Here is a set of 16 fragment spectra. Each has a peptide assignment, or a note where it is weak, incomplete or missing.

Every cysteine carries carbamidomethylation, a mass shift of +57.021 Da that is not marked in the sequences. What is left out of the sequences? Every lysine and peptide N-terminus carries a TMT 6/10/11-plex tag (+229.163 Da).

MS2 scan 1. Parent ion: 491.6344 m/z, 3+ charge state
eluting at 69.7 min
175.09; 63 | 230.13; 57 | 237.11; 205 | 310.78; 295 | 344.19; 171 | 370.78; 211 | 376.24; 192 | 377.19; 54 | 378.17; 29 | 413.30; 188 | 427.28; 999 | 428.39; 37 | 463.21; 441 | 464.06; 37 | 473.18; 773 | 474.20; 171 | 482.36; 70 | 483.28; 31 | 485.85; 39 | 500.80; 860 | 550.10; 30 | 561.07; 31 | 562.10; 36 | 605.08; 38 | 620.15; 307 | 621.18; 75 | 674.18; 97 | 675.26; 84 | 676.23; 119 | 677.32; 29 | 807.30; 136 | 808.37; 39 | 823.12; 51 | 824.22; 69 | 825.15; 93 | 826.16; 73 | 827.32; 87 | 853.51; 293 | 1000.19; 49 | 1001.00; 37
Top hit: GLENPLFPK
How sure: fairly confident
Fragment matches: 237.11: y2++ | 310.78: y3++ | 370.78: b5++ | 376.24: y1+ | 377.19: y1+ 13C | 427.28: b6++ | 473.18: y2+ | 474.20: y2+ 13C | 485.85: precursor-H2O+++ | 500.80: b7++ | 620.15: y3+ | 621.18: y3+ 13C | 853.51: b6+

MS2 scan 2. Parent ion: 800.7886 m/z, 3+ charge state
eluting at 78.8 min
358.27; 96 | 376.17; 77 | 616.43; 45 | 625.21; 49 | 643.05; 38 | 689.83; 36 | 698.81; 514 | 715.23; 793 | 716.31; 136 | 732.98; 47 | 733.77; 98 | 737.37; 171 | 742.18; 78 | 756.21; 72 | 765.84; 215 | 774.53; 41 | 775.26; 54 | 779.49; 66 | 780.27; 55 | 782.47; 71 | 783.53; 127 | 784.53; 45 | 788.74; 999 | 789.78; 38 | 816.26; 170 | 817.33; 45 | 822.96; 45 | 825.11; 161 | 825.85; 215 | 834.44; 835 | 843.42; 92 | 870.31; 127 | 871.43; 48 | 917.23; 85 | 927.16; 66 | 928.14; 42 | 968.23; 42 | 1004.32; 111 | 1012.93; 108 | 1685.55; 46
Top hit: AAGTLLNGPPQFSTTPEIK
How sure: confident
Fragment matches: 358.27: y4++ | 376.17: y1+ | 643.05: b5+ | 689.83: b12-H2O++ | 698.81: b12++ | 715.23: y4+ | 716.31: y4+ 13C | 733.77: b13-H2O++ or b13-NH3++ | 737.37: y11++ | 742.18: b13++ | 756.21: b6+ | 765.84: y12++ | 816.26: y5+ | 817.33: y5+ 13C | 822.96: y13++ | 834.44: b15-H2O++ | 843.42: b15++ | 870.31: b7+ | 871.43: b7+ 13C | 917.23: y6+ | 1004.32: y7+ | 1012.93: b18++ | 1685.55: b15+

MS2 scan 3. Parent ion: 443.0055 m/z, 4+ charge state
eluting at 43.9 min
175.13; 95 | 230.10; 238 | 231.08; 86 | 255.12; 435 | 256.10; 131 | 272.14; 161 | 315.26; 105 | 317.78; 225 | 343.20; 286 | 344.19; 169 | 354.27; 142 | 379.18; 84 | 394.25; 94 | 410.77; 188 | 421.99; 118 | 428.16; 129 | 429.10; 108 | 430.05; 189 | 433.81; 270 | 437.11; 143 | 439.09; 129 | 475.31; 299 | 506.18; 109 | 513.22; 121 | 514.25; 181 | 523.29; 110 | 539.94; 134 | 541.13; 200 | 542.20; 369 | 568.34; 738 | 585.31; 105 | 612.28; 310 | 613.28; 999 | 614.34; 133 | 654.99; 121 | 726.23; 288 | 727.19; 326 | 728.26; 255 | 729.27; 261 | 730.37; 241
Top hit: IYQGEELPHPK
How sure: confident
Fragment matches: 315.26: a1+ | 343.20: b1+ | 410.77: y5++ or b5++ | 475.31: y6++ or b6++ | 506.18: b2+ | 539.94: y7++ | 568.34: y8++

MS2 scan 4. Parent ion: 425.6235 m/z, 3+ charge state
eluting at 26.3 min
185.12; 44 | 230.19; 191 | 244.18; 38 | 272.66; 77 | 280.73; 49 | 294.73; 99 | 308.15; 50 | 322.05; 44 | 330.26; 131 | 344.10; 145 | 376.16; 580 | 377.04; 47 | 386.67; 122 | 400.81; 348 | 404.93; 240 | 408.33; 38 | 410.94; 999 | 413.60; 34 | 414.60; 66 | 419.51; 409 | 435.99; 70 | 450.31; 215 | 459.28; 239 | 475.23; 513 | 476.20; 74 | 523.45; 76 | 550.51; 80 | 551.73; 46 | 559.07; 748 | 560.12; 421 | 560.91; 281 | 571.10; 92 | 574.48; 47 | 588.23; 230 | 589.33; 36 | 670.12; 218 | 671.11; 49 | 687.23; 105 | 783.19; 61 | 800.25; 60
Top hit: RSTLLVK
How sure: tentative
Runners-up: RTTVLVK (doubtful)
More than one peptide fits the precursor and some of the fragments.
Fragment matches for the leading candidate: 294.73: y3++ | 344.10: b4++ | 376.16: y1+ | 377.04: y1+ 13C | 400.81: b5++ | 419.51: precursor-H2O+++ | 450.31: b6++ | 475.23: y2+ | 476.20: y2+ 13C | 588.23: y3+ | 589.33: y3+ 13C | 687.23: b4+ | 800.25: b5+

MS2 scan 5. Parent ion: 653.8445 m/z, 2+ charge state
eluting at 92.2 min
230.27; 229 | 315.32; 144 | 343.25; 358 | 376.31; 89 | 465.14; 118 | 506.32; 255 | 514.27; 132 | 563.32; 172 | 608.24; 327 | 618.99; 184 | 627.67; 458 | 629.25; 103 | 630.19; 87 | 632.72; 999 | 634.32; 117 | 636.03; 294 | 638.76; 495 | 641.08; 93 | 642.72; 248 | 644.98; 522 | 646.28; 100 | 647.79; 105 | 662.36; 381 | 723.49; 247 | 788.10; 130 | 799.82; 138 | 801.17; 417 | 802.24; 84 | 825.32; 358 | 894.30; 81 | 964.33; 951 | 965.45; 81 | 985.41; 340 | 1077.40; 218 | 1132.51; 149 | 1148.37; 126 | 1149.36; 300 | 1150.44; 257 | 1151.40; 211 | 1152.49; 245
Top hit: LYGVYCFR
How sure: confident
Fragment matches: 315.32: a1+ | 343.25: b1+ | 465.14: y3-NH3+ | 506.32: b2+ | 563.32: b3+ | 634.32: a4+ | 644.98: precursor-H2O++ | 662.36: b4+ | 801.17: y6+ | 802.24: y6+ 13C | 825.32: b5+ | 964.33: y7+ | 965.45: y7+ 13C | 985.41: b6+ | 1132.51: b7+

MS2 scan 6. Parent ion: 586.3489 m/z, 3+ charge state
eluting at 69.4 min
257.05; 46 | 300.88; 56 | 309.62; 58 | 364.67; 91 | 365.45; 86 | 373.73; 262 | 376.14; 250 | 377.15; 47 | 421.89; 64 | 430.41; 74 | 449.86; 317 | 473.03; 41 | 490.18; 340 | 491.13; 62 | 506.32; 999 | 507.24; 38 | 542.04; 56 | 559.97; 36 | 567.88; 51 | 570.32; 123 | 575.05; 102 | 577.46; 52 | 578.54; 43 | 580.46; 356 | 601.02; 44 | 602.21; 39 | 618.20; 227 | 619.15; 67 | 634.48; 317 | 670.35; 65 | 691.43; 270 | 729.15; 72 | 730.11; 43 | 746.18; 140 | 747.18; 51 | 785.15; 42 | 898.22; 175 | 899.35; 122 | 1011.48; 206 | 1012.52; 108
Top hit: no peptide assigned

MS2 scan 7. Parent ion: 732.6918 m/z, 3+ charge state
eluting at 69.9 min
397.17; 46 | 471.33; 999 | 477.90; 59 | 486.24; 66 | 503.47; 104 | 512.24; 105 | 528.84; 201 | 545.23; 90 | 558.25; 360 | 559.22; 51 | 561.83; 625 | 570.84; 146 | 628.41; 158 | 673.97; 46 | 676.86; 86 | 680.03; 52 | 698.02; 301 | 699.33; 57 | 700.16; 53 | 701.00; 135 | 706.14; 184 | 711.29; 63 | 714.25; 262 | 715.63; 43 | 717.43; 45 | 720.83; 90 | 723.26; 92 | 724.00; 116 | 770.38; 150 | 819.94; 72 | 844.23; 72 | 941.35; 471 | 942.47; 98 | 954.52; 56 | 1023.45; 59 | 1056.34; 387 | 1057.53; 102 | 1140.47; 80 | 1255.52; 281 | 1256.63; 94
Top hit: ASAVPDPSSVDPPSDPSADR
How sure: fairly confident
Fragment matches: 471.33: y9++ | 528.84: y10++ | 545.23: y5+ | 558.25: b4+ | 559.22: b4+ 13C | 561.83: b10-H2O++ | 570.84: b10++ | 628.41: b11++ | 676.86: b12++ | 714.25: y14++ | 770.38: b6+ | 819.94: y16++ | 844.23: y8+ | 941.35: y9+ | 942.47: y9+ 13C | 954.52: b8+ | 1023.45: b9-H2O+ | 1056.34: y10+ | 1057.53: y10+ 13C | 1140.47: b10+ | 1255.52: b11+ | 1256.63: b11+ 13C

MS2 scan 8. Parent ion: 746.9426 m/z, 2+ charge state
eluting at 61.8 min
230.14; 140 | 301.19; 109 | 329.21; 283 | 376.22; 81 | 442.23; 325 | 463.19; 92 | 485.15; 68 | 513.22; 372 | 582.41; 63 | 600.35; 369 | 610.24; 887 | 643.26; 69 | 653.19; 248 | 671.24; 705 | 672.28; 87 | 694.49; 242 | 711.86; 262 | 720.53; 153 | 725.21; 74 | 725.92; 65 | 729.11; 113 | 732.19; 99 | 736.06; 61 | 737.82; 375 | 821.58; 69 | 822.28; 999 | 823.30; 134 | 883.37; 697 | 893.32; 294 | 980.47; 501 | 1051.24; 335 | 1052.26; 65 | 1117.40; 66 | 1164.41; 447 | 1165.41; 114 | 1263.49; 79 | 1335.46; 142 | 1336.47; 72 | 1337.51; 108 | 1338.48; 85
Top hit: VLASAPDFSK
How sure: confident
Fragment matches: 301.19: a1+ | 329.21: b1+ | 376.22: y1+ | 442.23: b2+ | 463.19: y2+ | 485.15: a3+ | 513.22: b3+ | 582.41: b4-H2O+ | 600.35: b4+ | 610.24: y3+ | 643.26: a5+ | 653.19: b5-H2O+ | 671.24: b5+ | 672.28: b5+ 13C | 725.21: y4+ | 737.82: precursor-H2O++ | 822.28: y5+ | 823.30: y5+ 13C | 883.37: b7+ | 893.32: y6+ | 980.47: y7+ | 1051.24: y8+ | 1052.26: y8+ 13C | 1117.40: b9+ | 1164.41: y9+ | 1165.41: y9+ 13C

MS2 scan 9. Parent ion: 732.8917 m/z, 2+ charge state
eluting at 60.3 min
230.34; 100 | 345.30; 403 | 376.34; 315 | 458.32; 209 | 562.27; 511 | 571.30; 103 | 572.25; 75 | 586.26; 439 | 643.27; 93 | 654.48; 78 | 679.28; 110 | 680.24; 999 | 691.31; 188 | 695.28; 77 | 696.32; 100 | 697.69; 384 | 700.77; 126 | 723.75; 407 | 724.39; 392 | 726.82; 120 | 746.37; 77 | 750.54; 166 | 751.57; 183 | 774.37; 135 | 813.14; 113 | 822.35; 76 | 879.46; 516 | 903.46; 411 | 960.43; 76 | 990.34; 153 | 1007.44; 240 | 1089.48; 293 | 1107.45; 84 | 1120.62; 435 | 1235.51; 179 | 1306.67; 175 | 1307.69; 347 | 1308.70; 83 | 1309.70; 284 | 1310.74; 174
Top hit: DLQGMEGEK
How sure: confident
Fragment matches: 345.30: b1+ | 376.34: y1+ | 458.32: b2+ | 562.27: y3+ | 586.26: b3+ | 643.27: b4+ | 691.31: y4+ | 723.75: precursor-H2O++ | 746.37: a5+ | 774.37: b5+ | 822.35: y5+ | 879.46: y6+ | 903.46: b6+ | 960.43: b7+ | 990.34: y7-NH3+ | 1007.44: y7+ | 1089.48: b8+ | 1120.62: y8+

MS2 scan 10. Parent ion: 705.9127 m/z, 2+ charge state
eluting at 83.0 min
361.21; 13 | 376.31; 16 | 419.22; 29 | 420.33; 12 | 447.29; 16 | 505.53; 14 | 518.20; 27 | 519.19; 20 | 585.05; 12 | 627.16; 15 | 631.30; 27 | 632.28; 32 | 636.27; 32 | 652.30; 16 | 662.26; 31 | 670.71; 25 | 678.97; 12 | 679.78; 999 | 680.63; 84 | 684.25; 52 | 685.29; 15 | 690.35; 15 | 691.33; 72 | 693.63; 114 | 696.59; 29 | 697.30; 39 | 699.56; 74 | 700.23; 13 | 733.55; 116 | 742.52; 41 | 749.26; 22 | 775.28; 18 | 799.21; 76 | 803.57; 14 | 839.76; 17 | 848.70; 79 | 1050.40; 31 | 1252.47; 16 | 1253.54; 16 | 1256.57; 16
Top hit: MFQLSQAK
How sure: fairly confident
Fragment matches: 636.27: b3+ | 662.26: y4+ | 749.26: b4+ | 1050.40: y7+

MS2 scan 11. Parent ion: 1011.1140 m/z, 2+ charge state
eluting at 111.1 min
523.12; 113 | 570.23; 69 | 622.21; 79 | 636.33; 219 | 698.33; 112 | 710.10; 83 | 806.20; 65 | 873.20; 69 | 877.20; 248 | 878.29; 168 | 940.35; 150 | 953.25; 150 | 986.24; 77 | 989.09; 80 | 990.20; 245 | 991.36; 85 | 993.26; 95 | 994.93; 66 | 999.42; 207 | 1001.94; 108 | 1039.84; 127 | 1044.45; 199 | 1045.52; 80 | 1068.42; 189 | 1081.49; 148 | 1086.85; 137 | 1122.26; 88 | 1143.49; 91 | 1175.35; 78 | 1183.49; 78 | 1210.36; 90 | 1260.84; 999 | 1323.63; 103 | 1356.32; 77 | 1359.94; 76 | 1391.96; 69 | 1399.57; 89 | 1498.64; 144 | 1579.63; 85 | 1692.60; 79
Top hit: VIQQLEGAFALVFK
How sure: confident
Fragment matches: 523.12: y2+ | 570.23: b3+ | 622.21: y3+ | 698.33: b4+ | 806.20: y5+ | 940.35: b6+ | 953.25: y6+ | 1001.94: precursor-H2O++ | 1068.42: b8+ | 1081.49: y8+ | 1210.36: y9+ | 1323.63: y10+ | 1399.57: b11+ | 1498.64: b12+ | 1579.63: y12+

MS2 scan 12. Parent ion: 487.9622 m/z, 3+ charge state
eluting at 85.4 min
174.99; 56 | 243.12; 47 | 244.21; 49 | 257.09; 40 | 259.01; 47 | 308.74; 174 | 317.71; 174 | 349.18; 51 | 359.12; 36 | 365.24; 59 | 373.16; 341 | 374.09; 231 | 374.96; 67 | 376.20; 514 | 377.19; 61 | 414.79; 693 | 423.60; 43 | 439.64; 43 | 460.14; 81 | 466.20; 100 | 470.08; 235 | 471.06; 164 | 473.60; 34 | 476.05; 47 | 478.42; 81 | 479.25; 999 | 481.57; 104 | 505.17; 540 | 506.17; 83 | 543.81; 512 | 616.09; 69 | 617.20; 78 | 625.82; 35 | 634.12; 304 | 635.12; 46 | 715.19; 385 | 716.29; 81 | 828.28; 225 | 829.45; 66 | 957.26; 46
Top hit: WLSVLEEK
How sure: confident
Fragment matches: 308.74: b3++ or y3-H2O++ | 317.71: y3++ | 349.18: b4-H2O++ | 359.12: y1-NH3+ | 376.20: y1+ | 377.19: y1+ 13C | 414.79: b5++ | 423.60: y5++ | 470.08: b6-H2O++ | 479.25: b6++ | 505.17: y2+ | 506.17: y2+ 13C | 543.81: b7++ | 617.20: y3-NH3+ | 634.12: y3+ | 635.12: y3+ 13C | 715.19: b4+ | 716.29: b4+ 13C | 828.28: b5+ | 829.45: b5+ 13C | 957.26: b6+

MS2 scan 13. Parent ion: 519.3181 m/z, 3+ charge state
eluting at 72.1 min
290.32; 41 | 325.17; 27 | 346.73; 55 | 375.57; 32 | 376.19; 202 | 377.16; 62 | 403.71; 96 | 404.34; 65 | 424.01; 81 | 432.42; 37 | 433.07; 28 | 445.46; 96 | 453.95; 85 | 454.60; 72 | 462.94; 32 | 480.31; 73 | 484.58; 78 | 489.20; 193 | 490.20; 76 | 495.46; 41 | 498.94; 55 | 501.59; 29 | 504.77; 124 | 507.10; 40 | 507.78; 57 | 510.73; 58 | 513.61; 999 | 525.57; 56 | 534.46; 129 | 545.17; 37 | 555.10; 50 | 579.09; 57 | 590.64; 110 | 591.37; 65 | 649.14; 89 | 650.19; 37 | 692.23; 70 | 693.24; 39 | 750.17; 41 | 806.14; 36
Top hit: LHVLNTCLK
How sure: confident
Fragment matches: 346.73: b4++ | 375.57: y4++ | 376.19: y1+ | 377.16: y1+ 13C | 403.71: b5++ | 424.01: y5-H2O++ or y5-NH3++ | 445.46: b6-H2O++ or b6-NH3++ | 453.95: b6++ | 489.20: y2+ | 490.20: y2+ 13C | 534.46: b7++ | 579.09: b3+ | 590.64: b8++ | 649.14: y3+ | 650.19: y3+ 13C | 692.23: b4+ | 693.24: b4+ 13C | 750.17: y4+

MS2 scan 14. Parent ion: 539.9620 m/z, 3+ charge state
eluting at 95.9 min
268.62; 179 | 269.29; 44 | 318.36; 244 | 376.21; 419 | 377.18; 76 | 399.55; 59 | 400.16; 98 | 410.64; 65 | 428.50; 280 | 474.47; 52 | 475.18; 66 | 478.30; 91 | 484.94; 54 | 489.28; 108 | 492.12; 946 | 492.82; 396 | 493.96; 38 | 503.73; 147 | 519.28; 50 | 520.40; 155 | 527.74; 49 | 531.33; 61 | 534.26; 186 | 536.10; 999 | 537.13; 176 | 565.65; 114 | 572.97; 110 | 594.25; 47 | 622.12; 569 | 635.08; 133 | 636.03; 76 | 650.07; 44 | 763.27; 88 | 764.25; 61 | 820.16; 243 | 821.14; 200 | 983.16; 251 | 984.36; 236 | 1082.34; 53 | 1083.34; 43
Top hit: GDTFIGYVCK
How sure: confident
Fragment matches: 268.62: y2++ | 318.36: y3++ | 376.21: y1+ | 377.18: y1+ 13C | 399.55: y4++ | 410.64: b6++ | 428.50: y5++ | 475.18: a3+ | 492.12: b7++ | 536.10: y2+ | 537.13: y2+ 13C | 622.12: b9++ | 635.08: y3+ | 650.07: b4+ | 763.27: b5+ | 820.16: b6+ | 983.16: b7+ | 1082.34: b8+ | 1083.34: b8+ 13C

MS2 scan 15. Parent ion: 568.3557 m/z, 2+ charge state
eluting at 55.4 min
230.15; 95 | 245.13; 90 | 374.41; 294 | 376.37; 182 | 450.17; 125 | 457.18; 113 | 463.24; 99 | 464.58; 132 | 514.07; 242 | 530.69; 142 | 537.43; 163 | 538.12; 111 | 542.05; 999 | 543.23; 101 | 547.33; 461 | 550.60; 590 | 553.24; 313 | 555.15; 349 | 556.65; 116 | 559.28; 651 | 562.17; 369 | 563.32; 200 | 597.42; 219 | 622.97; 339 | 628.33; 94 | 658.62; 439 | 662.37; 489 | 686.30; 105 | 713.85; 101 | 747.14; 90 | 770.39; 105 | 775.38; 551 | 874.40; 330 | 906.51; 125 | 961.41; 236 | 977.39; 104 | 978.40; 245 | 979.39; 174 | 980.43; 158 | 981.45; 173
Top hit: GYLVIVSR
How sure: confident
Fragment matches: 245.13: y2-NH3+ | 450.17: b2+ | 457.18: y4-NH3+ | 559.28: precursor-H2O++ | 662.37: b4+ | 686.30: y6+ | 775.38: b5+ | 874.40: b6+ | 961.41: b7+

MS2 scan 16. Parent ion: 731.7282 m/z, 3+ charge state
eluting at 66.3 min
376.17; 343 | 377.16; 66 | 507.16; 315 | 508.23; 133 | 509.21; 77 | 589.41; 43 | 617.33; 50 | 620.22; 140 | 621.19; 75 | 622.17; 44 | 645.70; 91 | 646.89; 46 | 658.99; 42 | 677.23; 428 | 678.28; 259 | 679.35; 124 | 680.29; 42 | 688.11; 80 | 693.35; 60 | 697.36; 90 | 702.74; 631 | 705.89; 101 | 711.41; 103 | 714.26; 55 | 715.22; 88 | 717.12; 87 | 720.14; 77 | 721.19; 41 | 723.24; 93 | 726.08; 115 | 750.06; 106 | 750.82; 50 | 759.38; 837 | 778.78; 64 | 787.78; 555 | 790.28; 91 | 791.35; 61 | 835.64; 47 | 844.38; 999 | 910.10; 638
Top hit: SSGAGGGGSGGSGAGGLIGLMK
How sure: fairly confident
Fragment matches: 376.17: y1+ | 377.16: y1+ 13C | 507.16: y2+ | 508.23: y2+ 13C | 620.22: y3+ | 621.19: y3+ 13C | 645.70: b16++ or y12++ | 677.23: y4+ | 693.35: b17-H2O++ | 702.74: b17++ | 717.12: y14++ | 759.38: b18++ | 787.78: b19++ | 790.28: y5+ | 844.38: b20++

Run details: Sample from Mus musculus. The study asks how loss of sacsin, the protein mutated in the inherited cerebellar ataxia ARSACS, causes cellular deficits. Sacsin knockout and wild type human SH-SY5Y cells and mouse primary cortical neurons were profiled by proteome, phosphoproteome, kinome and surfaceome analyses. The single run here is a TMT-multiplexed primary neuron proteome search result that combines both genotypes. Digested with trypsin. Fragmentation = CID. Fragment tolerance: 0.5 m/z.